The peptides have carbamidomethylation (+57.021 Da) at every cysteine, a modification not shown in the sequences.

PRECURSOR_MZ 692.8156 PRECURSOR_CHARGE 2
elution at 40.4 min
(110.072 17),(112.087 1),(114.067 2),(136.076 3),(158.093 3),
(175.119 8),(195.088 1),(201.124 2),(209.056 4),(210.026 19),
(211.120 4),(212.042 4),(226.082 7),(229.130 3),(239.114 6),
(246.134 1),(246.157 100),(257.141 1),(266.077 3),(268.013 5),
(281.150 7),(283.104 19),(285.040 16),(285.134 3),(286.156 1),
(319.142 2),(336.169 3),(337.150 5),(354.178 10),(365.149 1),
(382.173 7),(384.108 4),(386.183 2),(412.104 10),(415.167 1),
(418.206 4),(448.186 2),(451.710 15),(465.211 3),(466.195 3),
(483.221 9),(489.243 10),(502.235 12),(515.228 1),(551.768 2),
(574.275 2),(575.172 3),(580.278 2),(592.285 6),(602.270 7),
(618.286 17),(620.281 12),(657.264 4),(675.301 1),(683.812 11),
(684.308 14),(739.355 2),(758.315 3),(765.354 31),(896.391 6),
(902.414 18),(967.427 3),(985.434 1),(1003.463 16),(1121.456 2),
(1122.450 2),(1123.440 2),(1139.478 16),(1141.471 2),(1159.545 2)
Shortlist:
1. (-17.03)-QNGVTHFEAGDAR, 99%
Monoisotopic mass: 1383.6167 Da
Precursor error: -0.1 ppm
Share of listed intensity explained: 80%
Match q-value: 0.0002
Neutral mass: 1383.617 Da
Order taken from the database: Q1-N2, G10-D11
Fragment ions:
246.157: y2
765.354: y7
283.104: b3
902.414: y8
110.072: Imm-H
618.286: y6
1139.478: b11
1003.463: y9
451.710: y8²⁺
684.308: precursor-NH3²⁺
620.281: b6
502.235: y9²⁺
683.812: precursor-H2O²⁺
354.178: a4
489.243: y5
483.221: b5
175.119: y1
382.173: b4
602.270: b6-H2O
226.082: b2
239.114: internal TH
592.285: a6
896.391: b8
418.206: y4
211.120: internal TH-CO
209.056: b2-NH3
229.130: y2-NH3
466.195: b5-NH3
465.211: b5-H2O
158.093: y1-NH3
266.077: b3-NH3
967.427: b9
285.134: internal HF
1122.450: b11-NH3
580.278: y11²⁺
386.183: internal THF
551.768: y10²⁺
1159.545: y11
201.124: internal VT
257.141: internal HF-CO
515.228: internal THFE
365.149: b4-NH3
112.087: Imm-R-NH3

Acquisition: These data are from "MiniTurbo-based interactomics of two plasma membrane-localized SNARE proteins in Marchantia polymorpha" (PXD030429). The sample material stems from Marchantia polymorpha. Digestion: trypsin. Setup: Q Exactive, HCD.